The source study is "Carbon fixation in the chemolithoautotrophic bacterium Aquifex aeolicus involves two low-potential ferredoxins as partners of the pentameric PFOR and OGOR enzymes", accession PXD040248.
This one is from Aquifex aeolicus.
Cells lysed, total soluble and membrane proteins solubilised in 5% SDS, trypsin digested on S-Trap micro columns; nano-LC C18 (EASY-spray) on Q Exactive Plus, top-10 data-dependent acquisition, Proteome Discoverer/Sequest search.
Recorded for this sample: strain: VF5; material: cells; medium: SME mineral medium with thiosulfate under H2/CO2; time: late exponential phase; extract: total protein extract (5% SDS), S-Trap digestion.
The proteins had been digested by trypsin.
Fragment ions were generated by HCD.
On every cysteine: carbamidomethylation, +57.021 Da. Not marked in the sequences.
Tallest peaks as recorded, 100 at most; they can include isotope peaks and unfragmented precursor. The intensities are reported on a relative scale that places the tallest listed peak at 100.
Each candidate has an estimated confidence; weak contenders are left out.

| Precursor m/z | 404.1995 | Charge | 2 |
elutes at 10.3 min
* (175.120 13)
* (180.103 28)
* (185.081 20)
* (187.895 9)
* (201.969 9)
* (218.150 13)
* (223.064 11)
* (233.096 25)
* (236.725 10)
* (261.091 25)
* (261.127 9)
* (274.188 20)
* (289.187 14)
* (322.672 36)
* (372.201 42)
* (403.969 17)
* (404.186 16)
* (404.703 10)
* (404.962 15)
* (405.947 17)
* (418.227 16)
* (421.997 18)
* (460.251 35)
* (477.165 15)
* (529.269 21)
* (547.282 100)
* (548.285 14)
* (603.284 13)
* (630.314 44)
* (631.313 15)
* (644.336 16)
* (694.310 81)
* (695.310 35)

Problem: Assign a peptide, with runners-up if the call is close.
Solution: IM(+15.99)EEAAK
Match probability: 99%
Other possibilities: none

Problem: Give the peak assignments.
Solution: 218.150: y2, 261.127: b2, 289.187: y3, 372.201: p-CH4SO 2+, 418.227: y4, 477.165: internal M(+15.99)EEA, 529.269: y5-H2O, 630.314: y6-CH4SO, 631.313: y6-CH4SO M+1, 694.310: y6, 695.310: y6 M+1

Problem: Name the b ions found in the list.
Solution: b2.

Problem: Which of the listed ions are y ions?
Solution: y2, y3, y4 and y6.

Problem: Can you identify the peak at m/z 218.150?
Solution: At m/z 218.150 the ion is y2, which denotes the last 2 residues (AK), charge 1+.

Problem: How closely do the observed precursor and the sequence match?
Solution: The calculated m/z equals 404.1995; accordingly, the error equals +0.1 ppm.